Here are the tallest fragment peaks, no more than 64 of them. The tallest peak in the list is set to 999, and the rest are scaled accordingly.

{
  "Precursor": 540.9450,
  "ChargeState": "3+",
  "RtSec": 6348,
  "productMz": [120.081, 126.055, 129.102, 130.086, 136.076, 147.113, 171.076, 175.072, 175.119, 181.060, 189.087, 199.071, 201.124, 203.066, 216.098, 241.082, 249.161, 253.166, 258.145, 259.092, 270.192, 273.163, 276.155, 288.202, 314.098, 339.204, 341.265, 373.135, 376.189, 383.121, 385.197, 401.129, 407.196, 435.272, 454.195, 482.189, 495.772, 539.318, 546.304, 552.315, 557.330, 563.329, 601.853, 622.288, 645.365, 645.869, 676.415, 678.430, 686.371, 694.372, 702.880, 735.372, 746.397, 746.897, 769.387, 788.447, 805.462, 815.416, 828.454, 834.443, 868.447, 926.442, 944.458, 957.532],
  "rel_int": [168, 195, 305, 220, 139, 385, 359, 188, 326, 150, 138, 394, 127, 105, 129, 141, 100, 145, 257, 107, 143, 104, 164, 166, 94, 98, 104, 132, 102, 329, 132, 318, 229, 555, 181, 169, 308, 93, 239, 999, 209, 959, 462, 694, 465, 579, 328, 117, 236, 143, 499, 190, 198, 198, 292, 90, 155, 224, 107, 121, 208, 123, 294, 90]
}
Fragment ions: 129.10 -> y1-H2O | 130.09 -> y1-NH3 | 147.11 -> y1 | 175.07 -> int SD-CO | 189.09 -> a2 | 199.07 -> b2-H2O | 201.12 -> int LS | 203.07 -> int SD | 216.10 -> int SQ | 258.15 -> y2-H2O | 270.19 -> int LR | 276.16 -> y2 | 314.10 -> b3-H2O | 385.20 -> b7-H2O(2+) | 401.13 -> b4-H2O | 407.20 -> y3 | 495.77 -> y8(2+) | 552.32 -> y9(2+) | 601.85 -> y10(2+) | 622.29 -> y5 | 645.37 -> y11(2+) | 645.87 -> y11(2+)+i | 694.37 -> y12-NH3(2+) | 702.88 -> y12(2+) | 735.37 -> y6 | 746.40 -> y13(2+) | 746.90 -> y13(2+)+i | 769.39 -> b7-H2O | 834.44 -> y7 | 868.45 -> b8-H2O
Best candidate: ESDSVLRVLSQMEK, firm
Modified residues: none; Molecular formula: C67H117N19O25S; Error: -3.5 ppm; Backbone bonds with an ion: 12 of 13; Observed mass: 1619.813 Da
Further peaks fit a co-eluting peptide: KVESLEEEIQFLR [z=3] - 175.12 -> y1 | 288.20 -> y2 | 435.27 -> y3 | 557.33 -> b5 | 563.33 -> y4 | 676.42 -> y5 | 686.37 -> b6 | 805.46 -> y6 | 815.42 -> b7 | 944.46 -> b8

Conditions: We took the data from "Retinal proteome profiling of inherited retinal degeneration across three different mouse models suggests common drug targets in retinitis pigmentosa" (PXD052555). Sample from Mus musculus. Sample conditions: material: retina; genotype: wild type; health: healthy; time: postnatal day 38; setting: dark rearing to postnatal day 28, then cyclic light rearing for 9 days; sex: female. The enzyme used for digestion was trypsin. Fragmentation by HCD; spectra measured on Q Exactive.